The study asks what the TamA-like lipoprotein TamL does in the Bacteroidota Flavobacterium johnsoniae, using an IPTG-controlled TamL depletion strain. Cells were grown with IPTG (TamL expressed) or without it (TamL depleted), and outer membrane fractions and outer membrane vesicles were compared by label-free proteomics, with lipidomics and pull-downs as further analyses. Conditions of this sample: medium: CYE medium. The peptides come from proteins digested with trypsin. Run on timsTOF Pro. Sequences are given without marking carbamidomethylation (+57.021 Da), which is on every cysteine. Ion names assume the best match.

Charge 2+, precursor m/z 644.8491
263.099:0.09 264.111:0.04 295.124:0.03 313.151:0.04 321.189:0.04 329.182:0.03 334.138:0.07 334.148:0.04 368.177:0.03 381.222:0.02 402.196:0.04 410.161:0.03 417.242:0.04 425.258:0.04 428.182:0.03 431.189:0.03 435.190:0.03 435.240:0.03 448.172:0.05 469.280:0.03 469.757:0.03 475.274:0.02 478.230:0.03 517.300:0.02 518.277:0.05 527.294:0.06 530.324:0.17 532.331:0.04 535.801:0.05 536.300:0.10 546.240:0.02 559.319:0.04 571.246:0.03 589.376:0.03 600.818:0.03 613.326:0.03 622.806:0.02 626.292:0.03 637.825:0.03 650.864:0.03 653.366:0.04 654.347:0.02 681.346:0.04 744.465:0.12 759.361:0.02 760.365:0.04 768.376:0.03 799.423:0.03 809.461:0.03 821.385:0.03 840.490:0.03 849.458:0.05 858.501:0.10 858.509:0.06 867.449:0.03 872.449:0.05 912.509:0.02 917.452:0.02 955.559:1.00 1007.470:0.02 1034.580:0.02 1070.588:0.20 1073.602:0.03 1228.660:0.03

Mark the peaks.
417.242	y4
530.324	y5
744.465	y7
858.501	y8
955.559	y9
1070.588	y10
535.801	y10^2+
334.138	b3
431.189	b4
759.361	b7
872.449	b8
840.490	y8-H2O
469.280	y9-H2O^2+
600.818	y11-NH3^2+
263.099	int(FD)
313.151	int(PNT)
329.182	int(NTI)

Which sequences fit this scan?
AFDPNTILNVGK
Certainty: firm

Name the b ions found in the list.
b3, b4, b7 and b8.

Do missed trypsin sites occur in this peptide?
Count: 0.

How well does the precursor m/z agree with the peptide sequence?
That is an error of +1.0 ppm, since the calculated m/z is 644.8484.

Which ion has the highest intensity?
The m/z 955.559 peak is y9, meaning the last 9 residues (PNTILNVGK), charge 1+.